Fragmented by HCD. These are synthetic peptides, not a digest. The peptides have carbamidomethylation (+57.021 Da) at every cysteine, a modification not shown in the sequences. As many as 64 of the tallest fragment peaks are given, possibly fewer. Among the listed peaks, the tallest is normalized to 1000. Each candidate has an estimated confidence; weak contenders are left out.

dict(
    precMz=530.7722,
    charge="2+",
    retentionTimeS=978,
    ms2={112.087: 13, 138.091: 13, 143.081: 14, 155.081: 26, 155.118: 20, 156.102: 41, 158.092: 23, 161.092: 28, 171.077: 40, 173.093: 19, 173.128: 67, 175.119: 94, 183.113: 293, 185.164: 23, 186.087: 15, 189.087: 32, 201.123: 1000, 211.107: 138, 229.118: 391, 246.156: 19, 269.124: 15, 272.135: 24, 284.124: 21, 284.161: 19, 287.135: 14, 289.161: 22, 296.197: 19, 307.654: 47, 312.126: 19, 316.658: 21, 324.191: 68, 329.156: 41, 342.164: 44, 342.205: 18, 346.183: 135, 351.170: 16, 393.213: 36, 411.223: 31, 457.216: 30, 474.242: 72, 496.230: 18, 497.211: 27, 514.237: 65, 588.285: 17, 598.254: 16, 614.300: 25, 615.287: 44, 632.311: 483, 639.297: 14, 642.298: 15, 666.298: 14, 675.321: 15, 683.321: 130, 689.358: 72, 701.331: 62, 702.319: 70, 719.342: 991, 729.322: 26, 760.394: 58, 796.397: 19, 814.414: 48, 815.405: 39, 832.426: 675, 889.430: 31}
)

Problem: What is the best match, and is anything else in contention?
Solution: EVLSTGQGNR - near certain

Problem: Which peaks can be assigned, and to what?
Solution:
112.09	imm. R-NH3
158.09	y1-NH3
161.09	internal-ST-CO
171.08	internal-ST-H2O
175.12	y1
186.09	internal-GQ
189.09	internal-ST
201.12	a2
211.11	b2-H2O
229.12	b2
269.12	internal-TGQ-H2O
272.14	y2-NH3
287.14	internal-TGQ
289.16	y2
307.65	y6-H2O 2+
316.66	y6 2+
324.19	b3-H2O
329.16	y3-NH3
342.21	b3
346.18	y3
351.17	y7-H2O 2+
411.22	b4-H2O
457.22	y4-NH3
474.24	y4
514.24	y5-NH3
614.30	y6-H2O
615.29	y6-NH3
632.31	y6
701.33	y7-H2O
702.32	y7-NH3
719.34	y7
814.41	y8-H2O
815.41	y8-NH3
832.43	y8

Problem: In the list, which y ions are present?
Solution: y1, y2, y3, y4, y6, y7 and y8.

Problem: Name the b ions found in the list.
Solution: b2 and b3.

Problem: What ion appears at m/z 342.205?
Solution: At m/z 342.205 the ion is b3, which denotes the first 3 residues (EVL), charge 1+.

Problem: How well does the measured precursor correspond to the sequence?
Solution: Calculated m/z 530.7727 implies an error of -1.0 ppm.